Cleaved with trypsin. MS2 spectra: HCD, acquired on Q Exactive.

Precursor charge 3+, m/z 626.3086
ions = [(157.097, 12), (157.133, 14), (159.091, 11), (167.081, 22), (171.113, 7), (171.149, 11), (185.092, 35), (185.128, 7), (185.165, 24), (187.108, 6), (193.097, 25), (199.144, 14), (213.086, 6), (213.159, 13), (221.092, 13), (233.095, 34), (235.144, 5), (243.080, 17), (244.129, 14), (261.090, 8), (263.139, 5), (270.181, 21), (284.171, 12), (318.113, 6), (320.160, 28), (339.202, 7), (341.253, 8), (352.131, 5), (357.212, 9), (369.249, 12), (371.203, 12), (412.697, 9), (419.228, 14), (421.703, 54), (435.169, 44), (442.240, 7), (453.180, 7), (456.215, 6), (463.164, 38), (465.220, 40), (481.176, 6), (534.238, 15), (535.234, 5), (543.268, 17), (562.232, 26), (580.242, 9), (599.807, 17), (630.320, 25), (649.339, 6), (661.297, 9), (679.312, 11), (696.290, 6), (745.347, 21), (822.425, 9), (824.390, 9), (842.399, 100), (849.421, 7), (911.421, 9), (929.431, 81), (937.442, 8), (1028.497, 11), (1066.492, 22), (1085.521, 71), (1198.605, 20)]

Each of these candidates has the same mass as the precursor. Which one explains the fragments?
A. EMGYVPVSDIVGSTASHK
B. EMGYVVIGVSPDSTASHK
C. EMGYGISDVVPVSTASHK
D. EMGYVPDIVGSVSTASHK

B.

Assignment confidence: 99%
Peaks accounted for: [(284.171, "y2"), (371.203, "y3"), (442.240, "y4"), (630.320, "y6"), (745.347, "y7"), (842.399, "y8"), (421.703, "y8(2+)"), (929.431, "y9"), (465.220, "y9(2+)"), (1028.497, "y10"), (1085.521, "y11"), (543.268, "y11(2+)"), (1198.605, "y12"), (599.807, "y12(2+)"), (649.339, "y13(2+)"), (261.090, "b2"), (318.113, "b3"), (481.176, "b4"), (580.242, "b5"), (679.312, "b6"), (849.421, "b8"), (263.139, "y5-18(2+)"), (824.390, "y8-18"), (412.697, "y8-18(2+)"), (911.421, "y9-18"), (456.215, "y9-18(2+)"), (243.080, "b2-18"), (463.164, "b4-18"), (562.232, "b5-18"), (661.297, "b6-18"), (233.095, "a2"), (453.180, "a4"), (157.097, "int(GV)"), (167.081, "int(SP-18)"), (171.113, "int(IG)"), (171.149, "int(VV-28)"), (185.092, "int(SP)"), (185.165, "int(VI-28)"), (187.108, "int(VS)"), (193.097, "int(GY-28)"), (199.144, "int(VV)"), (213.086, "int(PD)"), (213.159, "int(VI)"), (221.092, "int(GY)"), (244.129, "int(GVS)"), (270.181, "int(VIG)"), (320.160, "int(GYV)"), (352.131, "int(MGY)"), (357.212, "int(IGVS)"), (369.249, "int(VVIG)"), (419.228, "int(GYVV)")]